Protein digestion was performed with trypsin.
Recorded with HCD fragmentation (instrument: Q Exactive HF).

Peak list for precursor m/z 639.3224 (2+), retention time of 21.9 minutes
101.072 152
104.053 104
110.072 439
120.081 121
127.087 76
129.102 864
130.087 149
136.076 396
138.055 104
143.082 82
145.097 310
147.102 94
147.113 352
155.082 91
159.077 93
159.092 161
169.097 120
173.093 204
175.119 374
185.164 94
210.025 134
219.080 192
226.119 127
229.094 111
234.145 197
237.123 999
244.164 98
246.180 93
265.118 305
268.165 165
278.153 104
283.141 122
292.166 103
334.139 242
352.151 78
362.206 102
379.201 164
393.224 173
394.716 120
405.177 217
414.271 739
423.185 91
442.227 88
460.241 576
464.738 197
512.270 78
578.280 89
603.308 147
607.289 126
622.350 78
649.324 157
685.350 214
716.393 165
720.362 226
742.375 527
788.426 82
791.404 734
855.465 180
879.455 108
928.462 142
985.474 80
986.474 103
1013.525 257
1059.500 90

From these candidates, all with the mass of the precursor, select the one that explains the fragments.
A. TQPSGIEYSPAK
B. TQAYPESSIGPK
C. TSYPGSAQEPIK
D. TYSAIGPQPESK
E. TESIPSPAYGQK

(D)

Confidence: 0.99
Peak assignments: 101.07 imm Q, 129.10 y1-H2O, 130.09 y1-NH3, 136.08 imm Y, 147.11 y1, 234.15 y2, 237.12 a2, 265.12 b2, 268.17 int(IGP), 283.14 int(GPQ), 334.14 b3-H2O, 352.15 b3, 405.18 b4-H2O, 423.19 b4, 442.23 y4-H2O, 460.24 y4, 685.35 y6, 742.38 y7, 855.47 y8, 1013.53 y10